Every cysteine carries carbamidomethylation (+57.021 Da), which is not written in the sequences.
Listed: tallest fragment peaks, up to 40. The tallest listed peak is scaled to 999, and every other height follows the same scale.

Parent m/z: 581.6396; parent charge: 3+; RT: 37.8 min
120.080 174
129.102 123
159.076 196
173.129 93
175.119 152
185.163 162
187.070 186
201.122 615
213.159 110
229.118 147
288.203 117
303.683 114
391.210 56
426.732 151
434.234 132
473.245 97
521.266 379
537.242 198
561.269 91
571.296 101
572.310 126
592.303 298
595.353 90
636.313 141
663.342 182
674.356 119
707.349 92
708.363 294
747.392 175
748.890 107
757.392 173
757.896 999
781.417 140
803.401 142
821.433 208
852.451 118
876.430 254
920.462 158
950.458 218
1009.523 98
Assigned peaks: y(1) +R at 175.119, y(4) +GTT at 434.234, y(5) +S at 521.266, y(6) +A at 592.303, y(7) +A at 663.342, y(15)^2+ at 757.896, b(2) +DL at 229.118, b(5) +PLR at 595.353, b(9) at 1009.523, y(15)-H2O^2+ at 748.890, a(2) at 201.122, internal AS at 159.076, internal GE at 187.070
Putative peptide: DLPLRLDGEAAASGTTR (99%)
Chemical formula: C72H123N23O27 | Theoretical neutral mass: 1741.8959 Da | Error: +0.6 ppm | Bond coverage: 8 of 16 | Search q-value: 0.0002

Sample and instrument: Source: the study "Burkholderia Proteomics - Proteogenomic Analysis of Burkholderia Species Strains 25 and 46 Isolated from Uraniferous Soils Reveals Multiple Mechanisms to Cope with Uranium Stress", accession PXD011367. Organism(s): Burkholderia sp. H5.7(2011). Two Burkholderia strains isolated from uranium-contaminated soil were grown in microcosms with or without uranyl nitrate to study how they cope with uranium stress. Cell proteomes from treated and untreated cultures at day 1, the time of maximum uranium depletion, were compared by label-free shotgun proteomics alongside genome sequencing. The sample: strain: SRS-46; genome: SAMN08567954; material: cells; treatment: uranyl nitrate; dose: 1000 µM uranium; time: 1 day; medium: 4 M medium with 0.04% yeast extract. The protein sample was treated with trypsin for digestion. These spectra were measured on Q Exactive.